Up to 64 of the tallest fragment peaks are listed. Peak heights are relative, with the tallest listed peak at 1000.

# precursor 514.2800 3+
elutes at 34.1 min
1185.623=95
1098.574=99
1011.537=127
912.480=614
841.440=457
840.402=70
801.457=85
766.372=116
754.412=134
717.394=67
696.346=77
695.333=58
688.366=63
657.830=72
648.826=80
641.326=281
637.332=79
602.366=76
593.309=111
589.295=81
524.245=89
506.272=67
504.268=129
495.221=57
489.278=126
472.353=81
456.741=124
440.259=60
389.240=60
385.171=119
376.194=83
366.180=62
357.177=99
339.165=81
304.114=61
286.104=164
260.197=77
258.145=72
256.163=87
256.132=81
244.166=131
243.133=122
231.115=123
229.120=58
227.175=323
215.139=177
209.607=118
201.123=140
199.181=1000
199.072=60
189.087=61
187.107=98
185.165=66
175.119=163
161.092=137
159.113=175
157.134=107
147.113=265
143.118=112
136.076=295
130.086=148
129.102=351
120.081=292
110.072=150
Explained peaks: 147.113: y1 +K, 389.240: y3 +LE, 504.268: y4 +D, 641.326: y5 +H, 754.412: y6 +L, 841.440: y7 +S, 912.480: y8 +A, 456.741: y8++, 1011.537: y9 +V, 506.272: y9++, 1098.574: y10 +S, 1185.623: y11 +S, 593.309: y11++, 657.830: y12++ +E, 227.175: b2 +LL, 129.102: y1-H2O, 130.086: y1-NH3, 258.145: y2-H2O, 648.826: y12-H2O++, 199.181: a2, 159.113: int. SV-CO, 187.107: int. SV, 201.123: int. SL, 215.139: int. LE-CO, 229.120: int. DL, 243.133: int. LE, 286.104: int. ESS-H2O, 304.114: int. ESS, 366.180: int. LHD, 495.221: int. HDLE, 110.072: imm H
Candidate: LLESSVASLHDLEK, 0.99
Modifications: none; Monoisotopic mass: 1539.8144 Da; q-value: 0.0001; Source protein: Ubiquitin carboxyl-terminal hydrolase family 2 protein (TGGT1_289330, S7UQR8); Location: 2128-2141; Species: Toxoplasma gondii; Stretches of unproven order: L12-E13

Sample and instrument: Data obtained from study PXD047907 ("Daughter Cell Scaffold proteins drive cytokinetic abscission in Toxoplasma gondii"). The sample derives from Toxoplasma gondii GT1. Sample conditions: material: tachyzoites. Peptides were generated by digestion with trypsin. Mass spectrometer: Q Exactive.